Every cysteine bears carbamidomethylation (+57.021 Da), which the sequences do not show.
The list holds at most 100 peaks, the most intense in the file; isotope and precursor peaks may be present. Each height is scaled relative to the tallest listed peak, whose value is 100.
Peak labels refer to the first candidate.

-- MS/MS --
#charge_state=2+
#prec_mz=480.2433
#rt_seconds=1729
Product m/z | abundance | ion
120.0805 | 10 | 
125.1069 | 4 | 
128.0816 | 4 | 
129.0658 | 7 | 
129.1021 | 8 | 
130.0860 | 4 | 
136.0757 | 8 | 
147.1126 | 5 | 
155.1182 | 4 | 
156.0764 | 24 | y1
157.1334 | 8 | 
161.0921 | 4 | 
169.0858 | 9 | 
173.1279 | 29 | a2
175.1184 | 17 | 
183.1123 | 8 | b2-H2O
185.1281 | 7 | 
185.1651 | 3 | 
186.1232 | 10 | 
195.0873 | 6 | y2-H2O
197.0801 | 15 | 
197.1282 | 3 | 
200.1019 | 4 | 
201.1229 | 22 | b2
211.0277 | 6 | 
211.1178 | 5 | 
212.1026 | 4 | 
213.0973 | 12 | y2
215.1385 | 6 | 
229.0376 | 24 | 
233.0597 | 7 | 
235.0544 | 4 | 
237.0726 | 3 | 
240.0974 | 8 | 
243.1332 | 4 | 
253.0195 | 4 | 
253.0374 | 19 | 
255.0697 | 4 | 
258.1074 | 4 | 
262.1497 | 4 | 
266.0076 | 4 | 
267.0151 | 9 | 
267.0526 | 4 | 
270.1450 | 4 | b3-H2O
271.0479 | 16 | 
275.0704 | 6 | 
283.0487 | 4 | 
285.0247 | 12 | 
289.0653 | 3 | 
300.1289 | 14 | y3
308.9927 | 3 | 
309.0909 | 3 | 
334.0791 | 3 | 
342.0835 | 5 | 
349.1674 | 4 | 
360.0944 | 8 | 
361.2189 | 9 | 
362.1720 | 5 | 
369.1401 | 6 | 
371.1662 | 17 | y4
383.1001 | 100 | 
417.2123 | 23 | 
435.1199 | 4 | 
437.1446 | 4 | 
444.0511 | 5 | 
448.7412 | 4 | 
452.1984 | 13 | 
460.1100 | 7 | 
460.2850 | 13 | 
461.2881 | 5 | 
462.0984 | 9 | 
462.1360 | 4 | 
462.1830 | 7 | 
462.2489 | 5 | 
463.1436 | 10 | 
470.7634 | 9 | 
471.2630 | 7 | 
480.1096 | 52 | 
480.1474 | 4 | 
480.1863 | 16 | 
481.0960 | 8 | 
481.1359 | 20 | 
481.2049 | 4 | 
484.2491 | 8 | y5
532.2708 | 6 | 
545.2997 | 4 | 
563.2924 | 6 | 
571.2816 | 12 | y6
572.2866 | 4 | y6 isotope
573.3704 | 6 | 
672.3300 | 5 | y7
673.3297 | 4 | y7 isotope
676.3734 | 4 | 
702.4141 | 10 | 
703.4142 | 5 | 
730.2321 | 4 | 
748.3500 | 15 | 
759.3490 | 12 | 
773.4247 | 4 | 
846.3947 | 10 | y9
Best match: LSSTSLASGH (confidence 99%)
Chemical formula: C39H66N12O16
Precursor error: +0.1 ppm
Explained intensity: 19%
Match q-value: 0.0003
Protein's organism: Homo sapiens
Measured neutral mass: 958.472 Da
Stretches of unproven order: none

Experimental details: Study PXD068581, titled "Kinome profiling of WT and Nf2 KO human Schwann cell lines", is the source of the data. Sample source (organism): Homo sapiens. Sample details: strain: hTERT ipn02.3 2lambda Schwann cell line; material: cultured Schwann cells; genotype: NF2 knockout; clone: NF2 knockout clone 3; medium: DMEM with 10% fetal bovine serum; extract: multiplexed kinase inhibitor bead (MIB) enrichment. The protein sample was treated with trypsin for digestion. Recorded with HCD fragmentation (instrument: Q Exactive HF).